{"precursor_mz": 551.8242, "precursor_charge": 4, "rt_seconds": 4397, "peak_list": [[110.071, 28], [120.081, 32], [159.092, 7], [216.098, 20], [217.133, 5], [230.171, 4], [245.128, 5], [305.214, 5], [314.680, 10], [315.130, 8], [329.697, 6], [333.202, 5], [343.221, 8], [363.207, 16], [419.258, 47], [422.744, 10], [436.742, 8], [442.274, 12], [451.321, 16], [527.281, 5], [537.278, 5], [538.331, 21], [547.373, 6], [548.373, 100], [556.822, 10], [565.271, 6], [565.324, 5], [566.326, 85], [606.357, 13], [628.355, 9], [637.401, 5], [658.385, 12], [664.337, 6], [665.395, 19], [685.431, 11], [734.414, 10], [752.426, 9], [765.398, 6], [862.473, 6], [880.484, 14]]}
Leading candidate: [+304.2071]-NFVSQIVAENLHPK[+304.2071]
Match probability: 99%
Runners-up: -
Modified residues: a TMTpro tag on the N-terminus and a TMTpro tag on K14 | Elemental formula: C88[13C]14H164N22[15N]4O27 | Mass error: +3.0 ppm | Explained intensity: 76% | Bond coverage: 10 of 13 | Species: Homo sapiens | Observed mass: 2203.268 Da | Stretches of unproven order: A8-L11
What each peak is: 110.071: imm H, 120.081: imm F, 216.098: internal-SQ, 305.214: intact tag, 315.130: internal-AEN, 343.221: y3++, 419.258: b1, 451.321: y1, 538.331: a2, 548.373: y2, 556.822: y7++, 566.326: b2, 606.357: y8++, 637.401: a3, 665.395: b3, 685.431: y3, 734.414: b4-H2O, 752.426: b4, 862.473: b5-H2O, 880.484: b5

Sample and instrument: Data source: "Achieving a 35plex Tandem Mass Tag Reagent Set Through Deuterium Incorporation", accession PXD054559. Origin (species): Homo sapiens. The study extends TMTpro isobaric tagging to a 35-plex set by adding deuterium-containing reporter variants, normalising non-deuterated and deuterated channels as separate sub-plexes joined by a bridge channel. The approach was applied to compare protein expression between human cell lines and to a cysteine chemoproteomics experiment for compounds binding Pin1 cysteine-113. Sample details: material: cells. Proteolytic enzyme: trypsin. Fragmentation type: HCD.